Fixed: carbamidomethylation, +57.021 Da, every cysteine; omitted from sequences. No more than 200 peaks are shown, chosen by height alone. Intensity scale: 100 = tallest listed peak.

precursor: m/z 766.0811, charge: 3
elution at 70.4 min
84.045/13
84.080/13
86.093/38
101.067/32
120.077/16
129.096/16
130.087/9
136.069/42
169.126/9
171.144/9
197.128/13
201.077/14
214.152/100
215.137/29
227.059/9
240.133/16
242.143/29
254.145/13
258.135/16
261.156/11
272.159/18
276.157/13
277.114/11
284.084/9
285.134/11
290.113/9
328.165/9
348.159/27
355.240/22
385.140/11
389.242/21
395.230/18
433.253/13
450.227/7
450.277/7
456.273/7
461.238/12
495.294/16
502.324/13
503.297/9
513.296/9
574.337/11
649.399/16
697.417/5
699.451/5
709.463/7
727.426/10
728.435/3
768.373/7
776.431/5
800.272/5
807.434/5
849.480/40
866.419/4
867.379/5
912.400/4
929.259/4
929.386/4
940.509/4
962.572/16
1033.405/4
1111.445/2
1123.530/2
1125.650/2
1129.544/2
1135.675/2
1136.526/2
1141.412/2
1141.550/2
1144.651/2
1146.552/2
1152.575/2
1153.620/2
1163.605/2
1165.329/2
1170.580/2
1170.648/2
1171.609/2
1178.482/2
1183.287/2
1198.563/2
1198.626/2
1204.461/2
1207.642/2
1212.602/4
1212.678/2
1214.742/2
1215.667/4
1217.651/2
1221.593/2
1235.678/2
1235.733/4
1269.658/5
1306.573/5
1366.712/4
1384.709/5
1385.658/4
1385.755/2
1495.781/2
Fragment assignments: 276.157 y2, 389.242 y3, 502.324 y4, 649.399 y5, 849.480 y7, 962.572 y8, 1125.650 y9, 1212.678 y10, 1269.658 y11, 1384.709 y12, 727.426 b8, 1171.609 b13, 130.087 y1-NH3, 1366.712 y12-H2O, 1495.781 y13-NH3, 1153.620 b13-H2O, 699.451 a8, 84.045 E-H2O immonium, 84.080 K-NH3 immonium, 728.435 b8 isotope
Leading candidate: AALITGVTGQDGSYLAEFLLEK 0.99
PTMs: none
Calculated mass: 2295.1998 Da
Precursor error: +9.4 ppm
Intensity explained: 20%
Order not fixed by the main ion series: A1-T8, G9-Q10, A16-E17, E21-K22

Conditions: Proteolysis was carried out with trypsin.